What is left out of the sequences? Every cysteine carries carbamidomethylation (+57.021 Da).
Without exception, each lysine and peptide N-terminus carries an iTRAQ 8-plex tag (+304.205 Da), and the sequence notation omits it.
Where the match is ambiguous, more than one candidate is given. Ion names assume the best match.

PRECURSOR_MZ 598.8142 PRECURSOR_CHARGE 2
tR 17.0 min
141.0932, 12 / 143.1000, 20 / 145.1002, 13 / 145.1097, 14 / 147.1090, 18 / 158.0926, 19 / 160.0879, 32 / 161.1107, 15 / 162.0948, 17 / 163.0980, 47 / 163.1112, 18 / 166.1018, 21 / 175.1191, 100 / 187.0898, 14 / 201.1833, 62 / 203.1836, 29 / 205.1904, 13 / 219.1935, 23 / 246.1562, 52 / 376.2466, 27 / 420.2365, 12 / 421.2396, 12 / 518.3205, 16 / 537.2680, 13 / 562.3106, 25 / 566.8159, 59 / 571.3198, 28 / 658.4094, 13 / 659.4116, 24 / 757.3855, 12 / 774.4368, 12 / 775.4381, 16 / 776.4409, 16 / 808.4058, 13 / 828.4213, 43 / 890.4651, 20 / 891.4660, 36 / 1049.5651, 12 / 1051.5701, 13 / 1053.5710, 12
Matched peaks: {"y1": 175.1191, "y2": 246.1562, "b1": 376.2466, "b3": 562.3106, "y1-NH3": 158.0926, "y5-CH4SO": 571.3198, "y7-CH4SO": 757.3855, "prec-CH4SO^2": 566.8159}
Proposed peptides:
- AADLM[Oxidation]EAR	95%
PTMs: oxidation on M5
Molecular formula: C42[13C]7H85N14[15N]O17S
Calculated mass: 1195.6174 Da
Intensity explained: 33%
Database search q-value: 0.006
Source protein: L-glutamate gamma-semialdehyde dehydrogenase (putA, B0JY14)
Protein positions: 568-575
Precursor neutral mass: 1195.614 Da

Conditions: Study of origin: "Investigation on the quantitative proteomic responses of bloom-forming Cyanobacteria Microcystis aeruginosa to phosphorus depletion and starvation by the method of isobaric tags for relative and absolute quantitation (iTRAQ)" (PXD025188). Sample: Microcystis aeruginosa. Sample conditions: strain: FACHB-905; material: cells; medium: BG-11 with varied phosphorus; time: 7 days; mixed conditions: phosphorus 5.4 mg/L (2 replicates), 0.054 mg/L (3 replicates), 0 mg/L (3 replicates); fraction: SCX fraction 5. Peptides were generated by digestion with trypsin. Instrument used: Q Exactive HF. Fragmentation used: HCD.